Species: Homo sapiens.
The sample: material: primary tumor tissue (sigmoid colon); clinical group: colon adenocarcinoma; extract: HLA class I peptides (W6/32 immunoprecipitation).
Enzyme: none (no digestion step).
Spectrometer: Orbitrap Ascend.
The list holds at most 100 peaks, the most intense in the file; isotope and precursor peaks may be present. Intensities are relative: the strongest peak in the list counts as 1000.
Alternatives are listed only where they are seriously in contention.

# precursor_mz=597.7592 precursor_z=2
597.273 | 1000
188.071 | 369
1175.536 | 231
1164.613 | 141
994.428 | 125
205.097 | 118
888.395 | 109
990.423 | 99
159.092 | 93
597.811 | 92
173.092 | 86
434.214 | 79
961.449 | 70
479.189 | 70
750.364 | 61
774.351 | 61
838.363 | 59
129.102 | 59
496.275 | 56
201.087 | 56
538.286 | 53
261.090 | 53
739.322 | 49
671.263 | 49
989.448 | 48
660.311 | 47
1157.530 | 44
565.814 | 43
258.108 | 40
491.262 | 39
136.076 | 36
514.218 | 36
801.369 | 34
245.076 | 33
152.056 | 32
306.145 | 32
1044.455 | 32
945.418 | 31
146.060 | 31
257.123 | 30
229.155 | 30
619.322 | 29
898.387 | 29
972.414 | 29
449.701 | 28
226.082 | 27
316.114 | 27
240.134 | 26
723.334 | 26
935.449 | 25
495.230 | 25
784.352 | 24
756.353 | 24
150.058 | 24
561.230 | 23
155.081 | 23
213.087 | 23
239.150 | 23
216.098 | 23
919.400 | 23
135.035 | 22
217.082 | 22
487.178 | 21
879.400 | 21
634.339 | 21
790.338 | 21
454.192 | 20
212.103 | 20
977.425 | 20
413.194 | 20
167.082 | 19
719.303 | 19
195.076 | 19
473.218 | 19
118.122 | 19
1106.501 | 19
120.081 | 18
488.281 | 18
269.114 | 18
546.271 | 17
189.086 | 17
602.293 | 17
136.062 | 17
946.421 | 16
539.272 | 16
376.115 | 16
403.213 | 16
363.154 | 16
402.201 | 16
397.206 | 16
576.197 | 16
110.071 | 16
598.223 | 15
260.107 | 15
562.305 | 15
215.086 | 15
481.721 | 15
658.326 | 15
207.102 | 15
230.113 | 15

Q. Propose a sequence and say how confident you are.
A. AEDEMQKSAW (near certain)

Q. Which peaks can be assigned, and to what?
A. Imm-W 159.092, a2 173.092, b2 201.087, y1 205.097, b3 316.114, internal DEM 376.115, y4 491.262, b5 576.197, y5-NH3 602.293, y5 619.322, y6 750.364, y7 879.400, b9-H2O 972.414, b9 990.423, y8 994.428

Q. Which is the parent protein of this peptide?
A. Exophilin-5 (EXPH5, Q8NEV8), residues 1555 to 1564.